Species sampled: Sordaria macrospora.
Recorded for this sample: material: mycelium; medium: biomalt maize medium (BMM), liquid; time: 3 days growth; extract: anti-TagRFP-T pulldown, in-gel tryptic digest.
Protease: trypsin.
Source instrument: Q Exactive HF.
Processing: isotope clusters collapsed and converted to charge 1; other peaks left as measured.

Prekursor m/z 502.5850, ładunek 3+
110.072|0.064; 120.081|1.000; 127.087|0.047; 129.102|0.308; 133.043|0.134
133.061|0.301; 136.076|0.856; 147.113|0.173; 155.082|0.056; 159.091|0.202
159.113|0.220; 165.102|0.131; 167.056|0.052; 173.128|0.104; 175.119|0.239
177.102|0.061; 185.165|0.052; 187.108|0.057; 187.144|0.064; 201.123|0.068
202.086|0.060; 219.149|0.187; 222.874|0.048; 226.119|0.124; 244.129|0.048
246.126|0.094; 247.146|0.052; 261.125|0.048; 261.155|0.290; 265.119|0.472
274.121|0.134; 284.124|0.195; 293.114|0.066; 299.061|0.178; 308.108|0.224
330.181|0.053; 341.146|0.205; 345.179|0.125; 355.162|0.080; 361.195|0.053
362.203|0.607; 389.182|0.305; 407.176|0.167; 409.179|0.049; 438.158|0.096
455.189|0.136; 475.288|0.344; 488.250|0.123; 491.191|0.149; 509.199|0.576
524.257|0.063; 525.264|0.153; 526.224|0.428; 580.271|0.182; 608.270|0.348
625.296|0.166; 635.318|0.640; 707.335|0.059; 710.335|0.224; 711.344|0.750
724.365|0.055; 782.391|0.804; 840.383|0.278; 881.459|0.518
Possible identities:
#1 GPADNAVVFC[Carbamidomethyl]ITNK (high, 99%)
Modifications: carbamidomethylation on C10; Molecular formula: C65H104N18O21S; Theoretical neutral mass: 1504.7344 Da; Precursor mass error: -0.8 ppm; Explained intensity: 59%; Backbone bonds with an ion: 12 of 13; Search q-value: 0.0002; Taxon: Sordaria macrospora
Fragment assignments: imm. F 120.081, a2+ 127.087, y1-H2O+ 129.102, imm. C(cam) 133.043, y1+ 147.113, b2+ 155.082, int VF-CO 219.149, b3+ 226.119, y2-NH3+ 244.129, int C[Carbamidomethyl]I-CO 246.126, int VF 247.146, y2+ 261.155, int C[Carbamidomethyl]I 274.121, int PAD 284.124, int FC[Carbamidomethyl] 308.108, b4+ 341.146, y3-NH3+ 345.179, y3+ 362.203, int VFC[Carbamidomethyl] 407.176, b5-NH3+ 438.158, b5+ 455.189, y4+ 475.288, b6-NH3+ 509.199, b6+ 526.224, b7-NH3+ 608.270, b7+ 625.296, y5+ 635.318, b8-NH3+ 707.335, b8+ 724.365, y6+ 782.391, y7+ 881.459